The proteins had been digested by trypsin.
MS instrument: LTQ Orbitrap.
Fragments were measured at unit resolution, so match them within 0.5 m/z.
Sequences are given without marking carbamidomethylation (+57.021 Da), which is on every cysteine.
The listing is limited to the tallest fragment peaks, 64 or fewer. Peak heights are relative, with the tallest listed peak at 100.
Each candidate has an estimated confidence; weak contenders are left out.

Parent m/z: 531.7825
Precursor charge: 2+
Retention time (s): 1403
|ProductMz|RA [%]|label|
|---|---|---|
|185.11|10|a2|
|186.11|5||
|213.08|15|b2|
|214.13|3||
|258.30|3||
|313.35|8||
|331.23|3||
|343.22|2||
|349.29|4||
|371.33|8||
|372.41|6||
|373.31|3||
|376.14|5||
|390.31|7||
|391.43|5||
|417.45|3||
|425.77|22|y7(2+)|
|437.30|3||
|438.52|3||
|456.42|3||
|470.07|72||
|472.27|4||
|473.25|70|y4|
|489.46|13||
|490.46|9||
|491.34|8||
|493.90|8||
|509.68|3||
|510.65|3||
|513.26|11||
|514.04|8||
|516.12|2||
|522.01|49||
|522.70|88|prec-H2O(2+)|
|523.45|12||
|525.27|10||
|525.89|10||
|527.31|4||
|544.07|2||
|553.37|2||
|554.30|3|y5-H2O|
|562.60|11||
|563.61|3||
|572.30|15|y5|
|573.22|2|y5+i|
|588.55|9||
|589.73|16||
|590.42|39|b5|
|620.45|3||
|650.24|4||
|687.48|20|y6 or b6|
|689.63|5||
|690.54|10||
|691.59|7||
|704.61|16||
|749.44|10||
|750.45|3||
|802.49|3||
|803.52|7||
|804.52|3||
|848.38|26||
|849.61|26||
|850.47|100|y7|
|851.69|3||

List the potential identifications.
VLYDVPNSR (99%)

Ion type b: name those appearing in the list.
b2 and b5.

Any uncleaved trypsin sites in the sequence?
Missed sites: 0.

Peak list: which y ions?
y4, y5 and y7.

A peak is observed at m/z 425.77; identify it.
Identity of m/z 425.77: y7(2+) - the last 7 residues (YDVPNSR), charge 2+.